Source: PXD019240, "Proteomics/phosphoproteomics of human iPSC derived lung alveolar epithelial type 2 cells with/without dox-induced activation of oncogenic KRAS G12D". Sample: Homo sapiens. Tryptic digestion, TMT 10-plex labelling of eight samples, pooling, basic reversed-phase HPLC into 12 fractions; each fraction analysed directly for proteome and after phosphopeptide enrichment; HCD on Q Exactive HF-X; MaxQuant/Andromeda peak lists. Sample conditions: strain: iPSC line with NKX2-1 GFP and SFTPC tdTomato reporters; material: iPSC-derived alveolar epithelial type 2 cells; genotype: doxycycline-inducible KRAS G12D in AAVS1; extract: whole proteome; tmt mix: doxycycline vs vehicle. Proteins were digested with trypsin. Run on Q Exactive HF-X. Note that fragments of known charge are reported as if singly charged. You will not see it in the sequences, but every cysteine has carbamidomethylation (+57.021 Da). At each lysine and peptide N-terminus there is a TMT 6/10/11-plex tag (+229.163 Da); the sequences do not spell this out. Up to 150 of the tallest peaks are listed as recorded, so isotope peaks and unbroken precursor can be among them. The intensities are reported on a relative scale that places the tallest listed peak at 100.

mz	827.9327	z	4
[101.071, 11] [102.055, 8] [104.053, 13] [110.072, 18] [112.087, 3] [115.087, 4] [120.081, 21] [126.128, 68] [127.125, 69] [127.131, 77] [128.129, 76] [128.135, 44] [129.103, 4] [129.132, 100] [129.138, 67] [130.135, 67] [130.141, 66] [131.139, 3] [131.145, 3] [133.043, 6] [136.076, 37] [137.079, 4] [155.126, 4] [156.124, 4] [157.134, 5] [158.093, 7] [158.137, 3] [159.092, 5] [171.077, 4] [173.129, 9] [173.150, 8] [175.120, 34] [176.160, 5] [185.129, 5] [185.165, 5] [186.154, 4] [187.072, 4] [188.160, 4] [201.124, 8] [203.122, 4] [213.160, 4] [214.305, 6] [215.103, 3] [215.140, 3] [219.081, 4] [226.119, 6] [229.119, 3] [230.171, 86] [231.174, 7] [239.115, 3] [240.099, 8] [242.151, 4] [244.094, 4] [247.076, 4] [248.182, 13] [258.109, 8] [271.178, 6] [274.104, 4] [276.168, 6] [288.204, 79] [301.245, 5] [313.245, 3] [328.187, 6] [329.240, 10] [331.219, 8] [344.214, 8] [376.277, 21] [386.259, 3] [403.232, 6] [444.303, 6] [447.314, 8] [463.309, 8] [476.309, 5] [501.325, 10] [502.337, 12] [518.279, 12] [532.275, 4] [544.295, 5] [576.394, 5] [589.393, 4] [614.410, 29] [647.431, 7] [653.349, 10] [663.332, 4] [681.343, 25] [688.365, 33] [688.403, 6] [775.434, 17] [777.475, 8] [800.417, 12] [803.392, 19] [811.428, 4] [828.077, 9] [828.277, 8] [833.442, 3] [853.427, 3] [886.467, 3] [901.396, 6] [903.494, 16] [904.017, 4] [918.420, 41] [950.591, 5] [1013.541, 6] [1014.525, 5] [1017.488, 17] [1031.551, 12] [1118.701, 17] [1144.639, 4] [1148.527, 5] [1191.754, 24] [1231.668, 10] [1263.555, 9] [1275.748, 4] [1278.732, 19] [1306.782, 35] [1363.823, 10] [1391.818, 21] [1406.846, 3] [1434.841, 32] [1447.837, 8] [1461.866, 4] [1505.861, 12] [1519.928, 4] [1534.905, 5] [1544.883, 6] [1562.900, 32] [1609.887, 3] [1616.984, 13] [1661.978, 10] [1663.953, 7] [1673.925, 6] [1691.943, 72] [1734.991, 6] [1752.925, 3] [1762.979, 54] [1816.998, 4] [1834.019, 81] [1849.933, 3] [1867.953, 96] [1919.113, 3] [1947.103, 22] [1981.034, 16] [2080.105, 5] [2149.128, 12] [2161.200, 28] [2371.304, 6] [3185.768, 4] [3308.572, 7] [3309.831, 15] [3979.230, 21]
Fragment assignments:
y1: 175.120
y2: 288.204
y3: 403.232
y4: 532.275
y6: 688.365
y7: 803.392
y8: 918.420
y9: 1017.488
y10: 1148.527
y11: 1263.555
b1: 331.219
b2: 444.303
b3: 501.325
b4: 614.410
b5: 777.475
b7: 1191.754
b8: 1306.782
b9: 1434.841
b10: 1562.900
b11: 1691.943
b12: 1762.979
b13: 1834.019
b14: 1947.103
b16: 2161.200
y1-NH3: 158.093
y2-NH3: 271.178
y8-NH3: 901.396
b10-H2O: 1544.883
b11-H2O: 1673.925
b13-NH3: 1816.998
a9: 1406.846
a10: 1534.905
a11: 1663.953
a12: 1734.991
a14: 1919.113
int. AL-CO: 157.134
int. AL: 185.129
int. LV-CO: 185.165
int. VE-CO: 201.124
int. LV: 213.160
int. VD: 215.103
int. DM-CO: 219.081
int. VE: 229.119
int. QE-H2O: 240.099
int. DQ: 244.094
int. DM: 247.076
int. QE: 258.109
int. LVD: 328.187
imm. Q: 101.071
imm. E: 102.055
imm. M: 104.053
imm. R-NH3: 112.087
imm. Y: 136.076
whole tag: 230.171
tag reporter: 126.128
tag reporter: 127.125
tag reporter: 127.131
tag reporter: 128.129
tag reporter: 128.135
tag reporter: 129.132
tag reporter: 129.138
tag reporter: 130.135
tag reporter: 130.141
tag reporter: 131.139
tag reporter: 131.145
imm. Y 13C: 137.079
whole tag 13C: 231.174
Interpretation: TLGLYGKDQQEAALVDMVN[+0.9840]DGVEDLR (0.99)
Mods: deamidation on N19
Formula: C137[13C]8H236N34[15N]2O49S
Cleavages seen: 23 of 25
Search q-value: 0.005
Protein: Glutathione S-transferase P (GSTP1, P09211)
Residues: 76-101
Order taken from the database: G6-K7, G21-V22